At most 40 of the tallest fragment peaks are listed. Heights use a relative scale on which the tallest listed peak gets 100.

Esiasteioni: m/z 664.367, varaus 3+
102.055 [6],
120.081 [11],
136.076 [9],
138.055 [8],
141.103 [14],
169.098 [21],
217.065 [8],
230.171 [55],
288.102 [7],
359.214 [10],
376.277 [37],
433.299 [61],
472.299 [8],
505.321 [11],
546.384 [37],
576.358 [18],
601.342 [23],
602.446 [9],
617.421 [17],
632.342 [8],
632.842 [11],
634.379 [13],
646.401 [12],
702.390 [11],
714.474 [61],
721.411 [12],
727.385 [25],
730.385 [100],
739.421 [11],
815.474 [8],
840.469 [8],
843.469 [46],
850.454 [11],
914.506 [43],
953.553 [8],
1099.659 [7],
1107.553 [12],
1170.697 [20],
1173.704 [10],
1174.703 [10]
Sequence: [TMT6plex]-ELEEIAM[Oxidation]SEPAIGK[TMT6plex]
Probability: 99%
Other possibilities: -
Chemical formula: C81[13C]8H149N17[15N]2O29S
Share of listed intensity explained: 68%
Bonds covered: 11 of 13
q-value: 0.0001
Species: Desulfitobacterium hafniense
Peak annotations:
* 376.277 = y1
* 433.299 = y2
* 546.384 = y3
* 617.421 = y4
* 714.474 = y5
* 359.214 = b1
* 472.299 = b2
* 601.342 = b3
* 730.385 = b4
* 843.469 = b5
* 914.506 = b6
* 702.390 = a4
* 815.474 = a5
* 141.103 = int PA-CO
* 169.098 = int PA
* 102.055 = Imm-E
* 230.171 = intact tag

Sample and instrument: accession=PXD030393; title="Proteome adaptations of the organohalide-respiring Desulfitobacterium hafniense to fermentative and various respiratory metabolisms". Taxonomy: Desulfitobacterium hafniense DCB-2. Protease used: trypsin. Instrument: Orbitrap Fusion Lumos (fragmentation by HCD).